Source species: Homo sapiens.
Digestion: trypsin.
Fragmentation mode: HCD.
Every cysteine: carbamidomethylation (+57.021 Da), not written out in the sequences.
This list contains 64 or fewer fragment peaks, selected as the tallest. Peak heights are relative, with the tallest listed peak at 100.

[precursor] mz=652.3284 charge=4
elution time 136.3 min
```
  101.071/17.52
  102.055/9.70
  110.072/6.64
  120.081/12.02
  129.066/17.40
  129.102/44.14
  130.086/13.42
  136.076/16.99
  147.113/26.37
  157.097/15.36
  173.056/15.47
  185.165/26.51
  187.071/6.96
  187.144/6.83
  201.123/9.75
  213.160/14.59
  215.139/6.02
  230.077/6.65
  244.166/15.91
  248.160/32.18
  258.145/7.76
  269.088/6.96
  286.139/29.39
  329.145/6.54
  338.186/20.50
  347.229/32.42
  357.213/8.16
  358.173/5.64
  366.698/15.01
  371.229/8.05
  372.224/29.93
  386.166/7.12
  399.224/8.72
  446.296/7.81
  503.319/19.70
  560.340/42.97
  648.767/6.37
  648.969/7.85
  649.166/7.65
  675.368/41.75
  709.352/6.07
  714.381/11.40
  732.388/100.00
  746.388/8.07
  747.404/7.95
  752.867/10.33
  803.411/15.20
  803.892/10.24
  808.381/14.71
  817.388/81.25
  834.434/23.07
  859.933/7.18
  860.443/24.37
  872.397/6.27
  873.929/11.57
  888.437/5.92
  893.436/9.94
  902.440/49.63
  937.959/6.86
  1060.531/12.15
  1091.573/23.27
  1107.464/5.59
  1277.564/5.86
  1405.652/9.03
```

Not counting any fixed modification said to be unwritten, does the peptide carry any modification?
Yes. To report: deamidation on N19.

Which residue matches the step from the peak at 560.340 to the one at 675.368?
The separation is 115.028, consistent with asparagine (N) with deamidation at residue mass 115.027.

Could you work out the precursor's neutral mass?
That works out to 2605.284 Da: (m/z − 1.00728) × 4.

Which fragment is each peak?
101.071 = int. GA-CO, 102.055 = Imm-E, 120.081 = Imm-F, 129.066 = int. GA, 129.102 = a2, 130.086 = y1-NH3, 147.113 = y1, 157.097 = b2, 173.056 = int. GN[Deamidated], 187.071 = int. GE, 201.123 = int. IS, 215.139 = y4-NH3++, 230.077 = int. GN[Deamidated]G, 248.160 = y2, 258.145 = a3, 286.139 = b3, 329.145 = int. N[Deamidated]GGV, 338.186 = y7++, 347.229 = y3, 357.213 = int. LKD, 366.698 = y8++, 371.229 = a4, 399.224 = b4, 446.296 = y4, 503.319 = y5, 560.340 = y6, 675.368 = y7, 709.352 = b12++, 714.381 = y8-H2O, 732.388 = y8, 752.867 = b13++, 808.381 = b14-H2O++, 817.388 = b14++, 860.443 = y10, 872.397 = b8, 873.929 = b15++, 893.436 = b16-H2O++, 902.440 = b16++, 937.959 = b17++

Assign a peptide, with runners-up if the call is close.
VGELKDDDFERISELGAGN[Deamidated]GGVVTK
Estimated probability: 0.99

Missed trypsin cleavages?
n = 2; after K5 and R11.